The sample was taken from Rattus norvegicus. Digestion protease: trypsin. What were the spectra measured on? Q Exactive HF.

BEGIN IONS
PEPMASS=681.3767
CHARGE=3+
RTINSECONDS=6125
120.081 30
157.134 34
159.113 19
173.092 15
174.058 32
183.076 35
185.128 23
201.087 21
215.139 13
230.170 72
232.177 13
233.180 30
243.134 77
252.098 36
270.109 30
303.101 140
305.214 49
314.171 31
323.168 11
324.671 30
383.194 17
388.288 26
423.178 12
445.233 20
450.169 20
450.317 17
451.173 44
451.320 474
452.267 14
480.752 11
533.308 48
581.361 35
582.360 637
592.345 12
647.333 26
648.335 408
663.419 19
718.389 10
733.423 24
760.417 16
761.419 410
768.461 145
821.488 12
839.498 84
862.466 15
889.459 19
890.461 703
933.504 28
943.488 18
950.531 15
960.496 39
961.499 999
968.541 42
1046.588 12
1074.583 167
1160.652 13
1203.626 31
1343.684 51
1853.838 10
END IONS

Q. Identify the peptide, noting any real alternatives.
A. (tmtpro)-PMDIEAIEASVMK(tmtpro) (prob. 99%)

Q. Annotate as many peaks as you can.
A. y1 (451.320), y2 (582.360), y4 (768.461), y5 (839.498), y6 (968.541), b2 (533.308), b3 (648.335), b4 (761.419), b5 (890.461), b6 (961.499), b7 (1074.583), b8 (1203.626), y3-H2O (663.419), y5-H2O (821.488), y6-H2O (950.531), b6-H2O (943.488), b10-H2O (1343.684), a4 (733.423), a5 (862.466), a6 (933.504), a7 (1046.588), int. AI-CO (157.134), int. EA-CO (173.092), int. EA-H2O (183.076), int. AI (185.128), int. EA (201.087), int. IE-CO (215.139), int. IE (243.134), int. IEA (314.171), tag ion (305.214)

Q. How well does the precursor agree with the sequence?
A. The mass error is -0.1 ppm, as the calculated m/z is 681.3768.

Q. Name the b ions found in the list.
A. b2, b3, b4, b5, b6, b7 and b8.